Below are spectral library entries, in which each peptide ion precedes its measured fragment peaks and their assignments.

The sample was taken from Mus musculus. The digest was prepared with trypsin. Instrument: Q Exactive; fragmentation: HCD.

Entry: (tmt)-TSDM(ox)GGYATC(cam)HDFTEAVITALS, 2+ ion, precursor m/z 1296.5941
110.072 61.8 [imm(H)] / 136.076 19.5 [imm(Y)] /
173.092 8.9 / 197.129 10.5 /
230.170 30.8 [tag ion] / 253.093 32.5 /
268.166 7.2 [int. ITA-H2O] / 286.176 6.9 [int. ITA] /
298.097 13.3 / 302.135 9.0 [int. TEA] /
303.223 10.6 [a1] / 331.218 15.9 [b1] /
382.151 9.2 / 413.124 15.6 [int. C(cam)HD] /
418.250 12.1 [b2] / 505.282 10.6 [a3] /
514.171 11.2 [int. TC(cam)HD] / 533.278 100.0 [b3] /
616.314 7.7 [b4-CH4SO] / 668.302 6.6 /
673.338 8.3 [b5-CH4SO] / 681.801 9.8 /
701.290 7.9 / 730.360 20.1 [b6-CH4SO] /
730.810 7.8 / 739.314 69.5 /
771.314 43.2 [b12^2] / 794.356 12.6 [b6] /
798.851 9.2 / 799.352 11.1 /
812.849 20.5 / 830.851 9.2 /
844.847 15.2 [b13^2] / 845.351 21.5 [b13^2 M+1] /
854.367 33.0 / 863.375 6.6 /
863.874 8.3 / 865.426 13.3 /
886.367 22.1 [b14-H2O^2] / 893.419 22.2 [b7-CH4SO] /
895.872 7.0 / 918.888 15.3 /
919.390 18.8 / 927.893 27.5 /
950.890 12.1 [b15-H2O^2] / 951.390 24.5 [b15-H2O^2 M+1] /
954.408 7.5 / 954.909 12.3 /
957.419 13.7 [b7] / 959.893 27.7 [b15^2] /
960.394 36.6 [b15^2 M+1] / 963.413 27.7 /
963.914 49.2 / 965.465 10.9 /
986.909 9.3 / 995.411 23.5 [b16^2] /
995.913 38.2 [b16^2 M+1] / 1012.949 7.0 /
1013.448 10.9 / 1028.454 15.5 [b8] /
1047.495 7.2 / 1065.505 13.0 [b9-CH4SO] /
1129.507 8.4 [b9] / 1225.535 10.6 [b10-CH4SO]
Confidence: almost certain

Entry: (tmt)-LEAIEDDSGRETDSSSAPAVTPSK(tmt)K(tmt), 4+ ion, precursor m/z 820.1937
141.102 14.9 [int. AP-CO] / 169.097 31.8 [int. AP] /
173.150 5.7 / 176.160 7.9 /
188.160 8.5 / 230.170 99.6 [tag ion] /
268.166 14.9 [int. PAV] / 299.062 6.4 /
315.259 18.0 [a1] / 343.254 28.0 [b1] /
351.203 6.0 / 369.213 6.6 [int. PAVT] /
376.276 29.4 [y1] / 444.303 7.1 [a2] /
458.812 5.8 / 459.313 92.2 [y4^2] /
472.297 47.1 [b2] / 487.823 9.5 /
509.837 48.0 [y5^2] / 543.334 37.0 [b3] /
559.371 14.5 [y6^2] / 560.362 5.5 /
643.417 55.2 [y8^2] / 646.280 21.0 /
656.419 32.2 [b4] / 658.339 10.1 [b10^2] /
678.933 6.8 [y9^2] / 733.536 6.6 [y2] /
755.082 24.8 [y18^3] / 759.493 8.2 /
760.492 16.2 / 761.307 6.5 /
762.500 12.6 / 785.462 18.3 [b5] /
793.424 8.0 [y19^3] / 809.490 15.1 [y12^2] /
809.683 6.3 / 815.938 8.6 [p-NH3^4] /
816.192 5.9 [p-NH3^4 M+1] / 830.898 51.6 [b13^2] /
863.547 5.9 / 900.489 34.0 [b6] /
916.617 6.8 / 917.619 100.0 [y4] /
917.929 8.9 [b15^2] / 947.446 8.2 /
952.440 14.4 [b16-H2O^2] / 952.941 19.7 [b16-NH3^2] /
961.448 14.9 [b16^2] / 974.638 9.5 /
978.415 7.6 / 982.969 10.2 /
987.962 11.6 [b17-H2O^2] / 988.458 16.2 [b17-NH3^2] /
996.965 30.8 [b17^2] / 1015.515 49.4 [b7] /
1017.200 6.3 / 1018.667 32.2 [y5] /
1035.538 8.3 / 1040.877 18.5 /
1053.555 7.2 / 1081.011 15.7 [b19^2] /
1285.821 7.1 [y8] / 1286.829 7.2 [y8 M+1]
Confidence: almost certain